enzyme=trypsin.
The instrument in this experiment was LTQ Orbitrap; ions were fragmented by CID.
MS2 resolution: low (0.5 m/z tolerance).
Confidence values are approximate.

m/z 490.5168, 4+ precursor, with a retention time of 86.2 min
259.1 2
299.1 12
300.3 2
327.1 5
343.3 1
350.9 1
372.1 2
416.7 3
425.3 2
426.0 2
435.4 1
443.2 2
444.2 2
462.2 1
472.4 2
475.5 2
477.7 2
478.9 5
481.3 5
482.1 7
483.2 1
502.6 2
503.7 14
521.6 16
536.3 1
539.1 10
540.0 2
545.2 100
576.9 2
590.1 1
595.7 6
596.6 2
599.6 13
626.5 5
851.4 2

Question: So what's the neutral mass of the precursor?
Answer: It is 1958.038 Da, since (m/z − 1.00728) × 4 gives that value.

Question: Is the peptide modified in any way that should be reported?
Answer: No, none.

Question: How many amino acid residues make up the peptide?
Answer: The peptide is 18 residues long.

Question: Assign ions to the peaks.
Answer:
299.1  a2
327.1  b2
416.7  y11^3
477.7  b9^2
478.9  y13^3
502.6  y14^3
503.7  y9^2
521.6  y15^3
539.1  y16-18^3
545.2  y16^3
599.6  y17^3

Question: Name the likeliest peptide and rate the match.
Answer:
  YYAGAADKIHGEVLKPAR (0.99)

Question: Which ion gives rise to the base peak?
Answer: The signal at m/z 545.2 is annotated y16^3: the last 16 residues (AGAADKIHGEVLKPAR), charge 3+.